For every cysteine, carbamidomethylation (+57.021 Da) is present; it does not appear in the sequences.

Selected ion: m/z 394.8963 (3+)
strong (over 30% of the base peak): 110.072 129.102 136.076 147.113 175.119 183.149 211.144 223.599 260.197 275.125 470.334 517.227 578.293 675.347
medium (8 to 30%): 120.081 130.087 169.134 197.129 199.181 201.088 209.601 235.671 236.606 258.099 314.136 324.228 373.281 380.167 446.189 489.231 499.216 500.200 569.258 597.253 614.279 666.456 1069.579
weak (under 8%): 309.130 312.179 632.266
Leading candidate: HHGNAPVPLIK 0.99
Modified residues: none
Calculated monoisotopic mass: 1181.6669 Da
Precursor mass error: +0.1 ppm
Cleavages seen: 8 of 10
What each peak is: 147.113 y1 +K, 260.197 y2 +I, 373.281 y3 +L, 470.334 y4 +P, 235.671 y4^2, 666.456 y6 +PV, 275.125 b2 +HH, 446.189 b4 +GN, 223.599 b4^2, 517.227 b5 +A, 614.279 b6 +P, 129.102 y1-18, 130.087 y1-17, 314.136 b3-18, 499.216 b5-18, 500.200 b5-17, 597.253 b6-17, 489.231 a5, 169.134 int(PV-28), 183.149 int(PL-28), 197.129 int(PV), 211.144 int(PL), 309.130 int(HGN), 324.228 int(PLI), 380.167 int(HGNA), 110.072 H immonium

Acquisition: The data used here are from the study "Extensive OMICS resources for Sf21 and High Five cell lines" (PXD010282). Organisms in this study: Spodoptera frugiperda and Trichoplusia ni. Sample details: strain: Sf21; material: cells; extract: tryptic peptides, high pH reversed-phase prefractionated; method: MaxQuant Andromeda peak list, HCD FTMS. The proteins were cleaved with trypsin. Charge deconvolution was applied to those fragments whose charge was readable.